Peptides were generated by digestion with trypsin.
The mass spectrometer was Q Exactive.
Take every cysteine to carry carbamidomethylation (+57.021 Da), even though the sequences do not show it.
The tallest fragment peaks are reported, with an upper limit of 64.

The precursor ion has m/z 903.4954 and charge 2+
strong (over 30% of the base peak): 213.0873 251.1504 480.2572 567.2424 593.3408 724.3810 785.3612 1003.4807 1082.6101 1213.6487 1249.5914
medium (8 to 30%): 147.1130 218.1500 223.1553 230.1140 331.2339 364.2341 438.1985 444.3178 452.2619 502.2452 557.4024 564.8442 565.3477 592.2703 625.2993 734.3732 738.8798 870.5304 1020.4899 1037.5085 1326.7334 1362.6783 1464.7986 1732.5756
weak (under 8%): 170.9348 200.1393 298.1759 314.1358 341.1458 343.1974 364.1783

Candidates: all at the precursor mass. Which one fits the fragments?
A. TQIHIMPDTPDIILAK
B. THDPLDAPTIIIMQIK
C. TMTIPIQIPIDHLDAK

A.

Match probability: 0.99
Assigned peaks: 147.11 [y1]; 200.14 [y2-H2O]; 213.09 [b2-NH3]; 218.15 [y2]; 223.16 [internal IH-CO]; 230.11 [b2]; 251.15 [internal IH]; 314.14 [internal PDT]; 331.23 [y3]; 343.20 [b3]; 364.23 [internal IHI]; 444.32 [y4]; 452.26 [a4]; 480.26 [b4]; 557.40 [y5]; 565.35 [a5]; 593.34 [b5]; 625.30 [b11++]; 724.38 [b6]; 870.53 [y8]; 1020.49 [b9-NH3]; 1037.51 [b9]; 1082.61 [y10]; 1213.65 [y11]; 1249.59 [b11]; 1326.73 [y12]; 1362.68 [b12]